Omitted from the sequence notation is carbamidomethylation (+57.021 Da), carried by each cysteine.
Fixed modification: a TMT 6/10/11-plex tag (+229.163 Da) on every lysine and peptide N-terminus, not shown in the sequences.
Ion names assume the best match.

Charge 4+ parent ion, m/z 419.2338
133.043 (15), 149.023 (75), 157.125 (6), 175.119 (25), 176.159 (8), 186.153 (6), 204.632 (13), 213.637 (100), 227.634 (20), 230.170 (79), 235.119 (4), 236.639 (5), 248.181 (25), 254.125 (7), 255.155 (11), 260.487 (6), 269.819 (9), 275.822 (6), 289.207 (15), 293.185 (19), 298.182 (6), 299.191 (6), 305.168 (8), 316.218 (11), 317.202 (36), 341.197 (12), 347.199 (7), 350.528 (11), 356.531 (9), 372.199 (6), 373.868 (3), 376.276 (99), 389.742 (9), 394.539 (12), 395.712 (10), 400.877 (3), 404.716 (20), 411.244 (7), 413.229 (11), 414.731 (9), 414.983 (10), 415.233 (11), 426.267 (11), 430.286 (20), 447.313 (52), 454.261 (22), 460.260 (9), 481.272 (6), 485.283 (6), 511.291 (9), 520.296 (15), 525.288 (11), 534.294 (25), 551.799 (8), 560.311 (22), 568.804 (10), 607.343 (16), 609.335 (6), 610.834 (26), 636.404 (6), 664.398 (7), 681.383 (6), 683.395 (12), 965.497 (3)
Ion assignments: {"376.276": "y1", "230.170": "whole tag", "447.313": "y2", "317.202": "b1", "610.834": "y8++", "534.294": "b7++", "454.261": "b2", "560.311": "y7++", "404.716": "b5-NH3++", "227.634": "b2++", "430.286": "y2-NH3", "607.343": "y3", "289.207": "a1", "133.043": "immonium C(cam)", "426.267": "a2", "525.288": "b7-H2O++", "415.233": "p-H2O++++ 13C2", "413.229": "b5++", "414.983": "p-H2O++++ 13C", "414.731": "p-H2O++++", "356.531": "b7+++", "551.799": "y7-NH3++", "485.283": "internal-TNRL", "275.822": "b5+++", "372.199": "internal-TNR"}
Proposed peptides:
1. SHTNRLECAK, high
Molecular formula: C64[13C]8H122N20[15N]2O21S; Monoisotopic mass: 1672.9085 Da; Matched intensity: 52%; Bonds covered: 7 of 9; Protein: Extracellular matrix protein 1 (ECM1, Q16610); Residues: 225-234; Taxon: Homo sapiens; Observed mass: 1672.906 Da; Stretches of unproven order: N4-R5, L6-E7

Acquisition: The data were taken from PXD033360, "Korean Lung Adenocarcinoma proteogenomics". In terms of species, the sample is from Homo sapiens. Experimental condition: material: lung tissue; clinical group: never-smoker lung adenocarcinoma without EGFR or ALK alteration; extract: tryptic peptides, high-pH reversed-phase fraction, global proteome; fraction: 15. Peptides were generated by digestion with trypsin. The measurements used Q Exactive as the mass spectrometer and HCD for fragmentation.